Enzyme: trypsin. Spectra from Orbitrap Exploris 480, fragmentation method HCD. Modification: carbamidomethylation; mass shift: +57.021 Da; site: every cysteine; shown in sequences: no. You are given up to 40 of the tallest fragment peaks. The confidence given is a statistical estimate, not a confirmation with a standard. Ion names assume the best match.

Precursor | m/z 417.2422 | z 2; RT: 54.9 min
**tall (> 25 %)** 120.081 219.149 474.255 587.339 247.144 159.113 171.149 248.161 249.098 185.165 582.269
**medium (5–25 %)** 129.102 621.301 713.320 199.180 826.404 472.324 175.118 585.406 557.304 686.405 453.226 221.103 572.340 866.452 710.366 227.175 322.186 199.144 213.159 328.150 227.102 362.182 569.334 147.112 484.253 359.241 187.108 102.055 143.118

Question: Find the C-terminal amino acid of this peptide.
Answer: It is lysine (K).

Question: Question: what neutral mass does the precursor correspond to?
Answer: The calculation (m/z − 1.00728) × 2 returns 832.470 Da.

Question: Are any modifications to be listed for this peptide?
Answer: None.

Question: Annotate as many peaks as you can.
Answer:
- 102.055: immonium E
- 120.081: immonium F
- 129.102: y1-H2O
- 147.112: y1
- 185.165: int VI-CO
- 213.159: int VI
- 219.149: a2
- 227.102: int PE
- 247.144: b2
- 248.161: y2
- 328.150: int PET
- 474.255: y4
- 587.339: y5
- 686.405: y6

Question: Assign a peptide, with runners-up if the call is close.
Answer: FVIPETK
How sure: 0.99

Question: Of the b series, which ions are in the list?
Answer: b2.